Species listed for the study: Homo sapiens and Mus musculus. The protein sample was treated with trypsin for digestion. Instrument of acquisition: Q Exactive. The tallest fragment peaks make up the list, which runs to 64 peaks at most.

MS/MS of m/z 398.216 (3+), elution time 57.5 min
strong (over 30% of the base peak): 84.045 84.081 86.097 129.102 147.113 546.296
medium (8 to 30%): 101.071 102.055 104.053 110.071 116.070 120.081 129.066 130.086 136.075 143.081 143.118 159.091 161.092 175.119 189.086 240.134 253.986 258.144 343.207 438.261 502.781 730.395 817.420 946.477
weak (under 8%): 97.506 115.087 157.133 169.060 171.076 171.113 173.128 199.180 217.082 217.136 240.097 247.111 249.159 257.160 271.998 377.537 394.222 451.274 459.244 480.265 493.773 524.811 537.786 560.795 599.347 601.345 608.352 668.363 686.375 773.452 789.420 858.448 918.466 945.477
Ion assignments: 147.11 y1, 438.26 y7^2+, 502.78 y8^2+, 546.30 y9^2+, 189.09 b2, 394.22 b7^2+, 918.47 b8, 129.10 y1-H2O, 130.09 y1-NH3, 257.16 y2-H2O, 258.14 y2-NH3, 493.77 y8-H2O^2+, 537.79 y9-NH3^2+, 171.08 b2-H2O, 161.09 a2, 84.05 immonium E-H2O, 84.08 immonium K-NH3, 86.10 immonium L/I, 101.07 immonium Q, 102.06 immonium E, 104.05 immonium M
Shortlist:
1. TSELRLSMQK, 99%
Modifications: none | Elemental formula: C49H89N15O17S | Monoisotopic mass: 1191.6282 Da | Backbone bonds with an ion: 6 of 9 | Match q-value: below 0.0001 | From protein: Succinate dehydrogenase [ubiquinone] flavoprotein subunit, mitochondrial (SDHA, P31040) | Residues: 508-517 | Taxon: Homo sapiens | Neutral mass: 1191.626 Da | Residues whose order the peaks leave open: L4-S7